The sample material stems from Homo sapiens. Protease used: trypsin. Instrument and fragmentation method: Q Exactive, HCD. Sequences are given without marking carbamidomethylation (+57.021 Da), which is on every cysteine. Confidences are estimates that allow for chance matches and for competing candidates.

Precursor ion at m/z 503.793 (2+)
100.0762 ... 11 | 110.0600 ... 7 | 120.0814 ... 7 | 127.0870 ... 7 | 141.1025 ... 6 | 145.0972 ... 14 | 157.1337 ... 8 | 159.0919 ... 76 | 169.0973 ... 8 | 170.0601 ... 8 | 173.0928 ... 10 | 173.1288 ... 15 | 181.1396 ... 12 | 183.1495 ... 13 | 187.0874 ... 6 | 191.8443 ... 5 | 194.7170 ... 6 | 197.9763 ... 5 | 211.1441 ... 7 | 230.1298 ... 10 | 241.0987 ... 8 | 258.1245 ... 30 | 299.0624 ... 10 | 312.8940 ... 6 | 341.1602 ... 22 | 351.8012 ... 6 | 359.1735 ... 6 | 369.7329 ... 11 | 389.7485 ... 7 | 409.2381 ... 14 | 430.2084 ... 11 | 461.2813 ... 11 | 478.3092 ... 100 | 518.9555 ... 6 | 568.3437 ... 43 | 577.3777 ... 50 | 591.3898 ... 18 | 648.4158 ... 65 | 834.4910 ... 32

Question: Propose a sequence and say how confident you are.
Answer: {"ATWAVPTVR[Label:13C(6)]": "99%"}

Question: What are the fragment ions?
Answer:
a2 145.0972
immonium W 159.0919
b2 173.0928
y1 181.1396
internal WA-CO 230.1298
internal WA 258.1245
b3-H2O 341.1602
b3 359.1735
y7-NH3(2+) 409.2381
b4 430.2084
y4-NH3 461.2813
y4 478.3092
y5 577.3777
y6 648.4158
y7 834.4910

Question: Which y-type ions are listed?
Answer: y1, y4, y5, y6 and y7.

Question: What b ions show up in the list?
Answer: b2, b3 and b4.

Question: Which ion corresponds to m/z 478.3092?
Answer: That's y4 at m/z 478.3092, in other words the last 4 residues (PTVR), charge 1+.

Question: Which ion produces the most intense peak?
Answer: m/z 478.3092, ion y4, the last 4 residues (PTVR), charge 1+.